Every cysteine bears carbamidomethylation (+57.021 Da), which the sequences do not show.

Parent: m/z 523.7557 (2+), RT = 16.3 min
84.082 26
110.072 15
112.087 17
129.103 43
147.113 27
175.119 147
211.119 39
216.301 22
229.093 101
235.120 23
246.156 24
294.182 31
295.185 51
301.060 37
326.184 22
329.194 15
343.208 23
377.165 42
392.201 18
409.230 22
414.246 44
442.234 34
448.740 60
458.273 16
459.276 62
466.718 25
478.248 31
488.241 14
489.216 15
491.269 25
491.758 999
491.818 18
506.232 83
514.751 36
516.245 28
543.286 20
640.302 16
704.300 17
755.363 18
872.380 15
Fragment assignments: {"y1": 175.119, "y2": 246.156, "y3": 343.208, "y4": 414.246, "y5": 543.286, "y8^2": 488.241, "b6": 704.300, "b8": 872.380, "y3-NH3": 326.184, "y7-CH4SO": 755.363, "b2-NH3": 211.119, "b6-CH4SO": 640.302, "a3": 329.194, "precursor-CH4SO^2": 491.758, "precursor-H2O^2": 514.751, "R-NH3 immonium": 112.087}
Proposed peptide: AREM(+15.99)EAPAR
ID confidence: 0.99
Lower-ranked matches: none close
Mods: oxidation on M4
Chemical formula: C41H71N15O15S
Precursor error: -0.6 ppm
Share of listed intensity explained: 63%
Backbone bonds with an ion: 6 of 8
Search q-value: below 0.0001
Protein: Insulysin (Esi_0007_0230, D8LRX2)
Precursor neutral mass: 1045.497 Da
Residues whose order the peaks leave open: R2-M4

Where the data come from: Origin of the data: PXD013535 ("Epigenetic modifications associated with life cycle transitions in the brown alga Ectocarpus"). The sample under study is from Ectocarpus siliculosus. Conditions of this sample: strain: Ec32; material: histones from isolated nuclei; extract: acid-extracted histones, SDS-PAGE gel band, protease digest. Protease used: trypsin. Mass spectrometer Q Exactive HF-X, fragmentation HCD.